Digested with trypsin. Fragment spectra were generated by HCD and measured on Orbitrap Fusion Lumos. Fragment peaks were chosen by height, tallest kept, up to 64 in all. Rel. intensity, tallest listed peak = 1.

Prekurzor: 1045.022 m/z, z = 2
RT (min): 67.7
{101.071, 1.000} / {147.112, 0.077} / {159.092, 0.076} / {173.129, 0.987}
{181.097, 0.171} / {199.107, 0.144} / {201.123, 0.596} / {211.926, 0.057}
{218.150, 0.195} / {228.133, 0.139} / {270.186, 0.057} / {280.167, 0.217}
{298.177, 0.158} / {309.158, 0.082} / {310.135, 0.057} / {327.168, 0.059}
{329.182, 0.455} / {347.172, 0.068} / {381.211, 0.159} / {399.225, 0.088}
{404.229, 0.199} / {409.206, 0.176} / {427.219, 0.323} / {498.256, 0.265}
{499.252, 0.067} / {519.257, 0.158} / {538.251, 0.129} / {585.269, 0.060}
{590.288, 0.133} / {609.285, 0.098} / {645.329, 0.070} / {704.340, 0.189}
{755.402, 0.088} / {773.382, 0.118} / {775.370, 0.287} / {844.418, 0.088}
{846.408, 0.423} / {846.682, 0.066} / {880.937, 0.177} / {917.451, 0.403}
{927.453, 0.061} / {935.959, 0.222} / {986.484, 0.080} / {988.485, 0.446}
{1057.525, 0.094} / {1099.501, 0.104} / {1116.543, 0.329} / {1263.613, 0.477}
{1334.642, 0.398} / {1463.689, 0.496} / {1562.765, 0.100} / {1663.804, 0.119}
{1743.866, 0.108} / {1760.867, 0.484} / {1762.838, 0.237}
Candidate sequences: no peptide assigned
Measured neutral mass: 2088.029 Da